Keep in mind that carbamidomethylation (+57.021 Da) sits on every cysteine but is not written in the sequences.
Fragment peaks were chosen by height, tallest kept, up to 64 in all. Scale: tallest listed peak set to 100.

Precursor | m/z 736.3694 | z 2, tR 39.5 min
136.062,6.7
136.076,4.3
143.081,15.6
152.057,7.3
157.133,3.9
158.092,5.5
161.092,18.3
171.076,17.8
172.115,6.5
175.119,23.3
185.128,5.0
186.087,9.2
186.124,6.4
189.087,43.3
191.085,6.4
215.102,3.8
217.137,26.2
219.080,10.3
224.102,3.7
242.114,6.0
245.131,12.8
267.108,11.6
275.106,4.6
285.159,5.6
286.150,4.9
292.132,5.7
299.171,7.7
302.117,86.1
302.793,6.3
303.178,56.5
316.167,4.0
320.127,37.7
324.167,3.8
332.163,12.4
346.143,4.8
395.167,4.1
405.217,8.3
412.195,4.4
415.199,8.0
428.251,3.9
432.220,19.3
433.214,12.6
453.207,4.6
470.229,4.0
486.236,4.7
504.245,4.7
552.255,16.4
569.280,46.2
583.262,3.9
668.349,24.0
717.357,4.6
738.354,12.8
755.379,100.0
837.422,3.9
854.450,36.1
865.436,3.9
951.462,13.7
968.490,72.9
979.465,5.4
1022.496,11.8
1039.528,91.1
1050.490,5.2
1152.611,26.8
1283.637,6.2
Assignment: TSMLANVSVHEQR
Certainty: 0.99
Lower-ranked matches: none close
Modified residues: none
Theoretical neutral mass: 1470.7249 Da
Precursor mass error: -0.5 ppm
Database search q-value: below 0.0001
Source protein: NADH-quinone oxidoreductase (nuoG, B4EZC5)
Location: 716-728
Measured neutral mass: 1470.724 Da
Marked peaks:
175.119 → y1
303.178 → y2
432.220 → y3
569.280 → y4
668.349 → y5
755.379 → y6
854.450 → y7
968.490 → y8
1039.528 → y9
1152.611 → y10
189.087 → b2
320.127 → b3
433.214 → b4
504.245 → b5
717.357 → b7
158.092 → y1-17
286.150 → y2-17
552.255 → y4-17
738.354 → y6-17
837.422 → y7-17
951.462 → y8-17
171.076 → b2-18
302.117 → b3-18
415.199 → b4-18
486.236 → b5-18
161.092 → a2
292.132 → a3
405.217 → a4
157.133 → internal LA-28
185.128 → internal LA
186.087 → internal AN
191.085 → internal SM-28
217.137 → internal ML-28
219.080 → internal SM
245.131 → internal ML
267.108 → internal HE
299.171 → internal LAN
316.167 → internal MLA
324.167 → internal SVH
332.163 → internal SML
395.167 → internal HEQ
453.207 → internal SVHE

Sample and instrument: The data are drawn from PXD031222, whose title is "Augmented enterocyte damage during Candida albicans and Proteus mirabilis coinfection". Organisms in this study: Candida albicans and Proteus mirabilis HI4320. The protein sample was treated with trypsin for digestion. Acquisition instrument: Q Exactive HF.